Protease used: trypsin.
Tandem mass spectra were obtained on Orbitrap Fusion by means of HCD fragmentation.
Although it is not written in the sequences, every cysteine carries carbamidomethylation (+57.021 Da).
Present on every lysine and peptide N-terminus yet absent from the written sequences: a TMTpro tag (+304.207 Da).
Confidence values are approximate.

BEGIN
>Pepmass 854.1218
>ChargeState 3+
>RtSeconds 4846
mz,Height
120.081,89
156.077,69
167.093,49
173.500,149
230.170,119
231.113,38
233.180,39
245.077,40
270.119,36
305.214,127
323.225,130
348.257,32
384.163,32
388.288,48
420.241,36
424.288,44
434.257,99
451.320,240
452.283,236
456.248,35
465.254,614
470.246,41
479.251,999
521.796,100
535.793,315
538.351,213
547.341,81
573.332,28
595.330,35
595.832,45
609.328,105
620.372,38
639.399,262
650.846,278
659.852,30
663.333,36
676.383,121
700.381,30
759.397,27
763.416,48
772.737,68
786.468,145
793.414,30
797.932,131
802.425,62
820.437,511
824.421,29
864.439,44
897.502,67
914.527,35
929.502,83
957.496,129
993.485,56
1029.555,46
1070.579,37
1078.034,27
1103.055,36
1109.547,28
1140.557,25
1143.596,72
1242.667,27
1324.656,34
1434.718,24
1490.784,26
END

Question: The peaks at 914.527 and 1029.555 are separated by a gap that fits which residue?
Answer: The gap is 115.028, which matches aspartate (D), residue mass 115.027.

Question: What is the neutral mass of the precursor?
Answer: Result 2559.344 Da; calc: (m/z − 1.00728) × 3.

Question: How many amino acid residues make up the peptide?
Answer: 17 residues long.

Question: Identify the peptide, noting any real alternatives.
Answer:
1. EIESGHIFTVNDQFTSK (prob. 99%)

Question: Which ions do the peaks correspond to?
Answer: 120.081 -> immonium F, 305.214 -> tag ion, 434.257 -> b(1), 451.320 -> y(1), 470.246 -> b(6)-H2O++, 479.251 -> b(6)++, 535.793 -> b(7)++, 538.351 -> y(2), 547.341 -> b(2), 609.328 -> b(8)++, 639.399 -> y(3), 650.846 -> b(9)-H2O++, 659.852 -> b(9)++, 676.383 -> b(3), 700.381 -> b(10)-H2O++, 763.416 -> b(4), 786.468 -> y(4), 820.437 -> b(5), 897.502 -> y(5)-NH3, 914.527 -> y(5), 929.502 -> a(6), 957.496 -> b(6), 1029.555 -> y(6), 1070.579 -> b(7), 1143.596 -> y(7), 1242.667 -> y(8), 1490.784 -> y(10)

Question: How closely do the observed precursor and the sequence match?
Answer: Calculated m/z: 854.1228; error: -1.2 ppm.

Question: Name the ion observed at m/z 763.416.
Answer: m/z: 763.416 | Ion: b(4) | Description: the first 4 residues (EIES), charge 1+

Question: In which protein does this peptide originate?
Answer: Cullin-3 (Cul3, B5DF89), residues 652 to 668.

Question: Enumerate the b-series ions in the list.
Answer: b1, b2, b3, b4, b5, b6, b7, b8 and b9.